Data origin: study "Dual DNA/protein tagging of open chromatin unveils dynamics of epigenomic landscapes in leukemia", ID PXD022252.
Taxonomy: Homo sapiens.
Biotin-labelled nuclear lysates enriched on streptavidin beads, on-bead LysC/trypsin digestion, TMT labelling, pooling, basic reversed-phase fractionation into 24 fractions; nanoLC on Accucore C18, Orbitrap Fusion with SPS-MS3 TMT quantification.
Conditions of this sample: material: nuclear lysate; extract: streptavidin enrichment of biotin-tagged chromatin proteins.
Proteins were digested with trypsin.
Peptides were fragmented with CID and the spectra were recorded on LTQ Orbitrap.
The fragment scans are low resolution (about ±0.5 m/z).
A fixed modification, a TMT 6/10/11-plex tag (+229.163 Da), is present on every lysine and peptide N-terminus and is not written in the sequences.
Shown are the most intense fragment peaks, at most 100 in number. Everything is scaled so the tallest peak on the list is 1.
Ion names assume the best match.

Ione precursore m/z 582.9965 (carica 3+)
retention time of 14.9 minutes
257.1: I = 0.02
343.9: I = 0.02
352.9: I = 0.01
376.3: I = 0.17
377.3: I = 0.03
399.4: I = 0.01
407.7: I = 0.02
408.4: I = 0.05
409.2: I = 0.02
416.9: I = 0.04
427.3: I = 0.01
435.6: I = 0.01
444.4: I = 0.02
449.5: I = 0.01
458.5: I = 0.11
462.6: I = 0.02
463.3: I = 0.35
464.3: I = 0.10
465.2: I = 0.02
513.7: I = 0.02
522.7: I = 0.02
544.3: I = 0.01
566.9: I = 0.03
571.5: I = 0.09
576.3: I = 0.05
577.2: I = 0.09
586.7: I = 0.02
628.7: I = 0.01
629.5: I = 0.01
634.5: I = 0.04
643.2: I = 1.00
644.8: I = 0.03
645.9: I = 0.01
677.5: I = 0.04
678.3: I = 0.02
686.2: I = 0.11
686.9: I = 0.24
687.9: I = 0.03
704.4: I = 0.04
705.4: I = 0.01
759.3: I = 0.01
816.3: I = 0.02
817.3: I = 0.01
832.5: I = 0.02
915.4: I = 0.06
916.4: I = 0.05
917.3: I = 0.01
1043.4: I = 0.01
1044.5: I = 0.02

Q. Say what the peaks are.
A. 376.3 = y1 +K, 463.3 = y2 +S, 576.3 = y3 +L, 704.4 = y4 +Q, 416.9 = y5^2 +Q, 816.3 = b6, 915.4 = b7 +V, 458.5 = b7^2, 643.2 = b10^2 +QQL, 677.5 = b11-H2O^2, 686.2 = b11^2 or y11-H2O^2, 377.3 = y1 13C, 464.3 = y2 13C, 705.4 = y4 13C, 817.3 = b6 13C

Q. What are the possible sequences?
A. ENATNGVQQLSK - 99%

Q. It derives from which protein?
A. Chromodomain-helicase-DNA-binding protein 7 (CHD7, Q9P2D1), residues 1446 to 1457.

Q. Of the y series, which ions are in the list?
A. y1, y2, y3, y4 and y5.

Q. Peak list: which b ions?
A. b6, b7 and b10.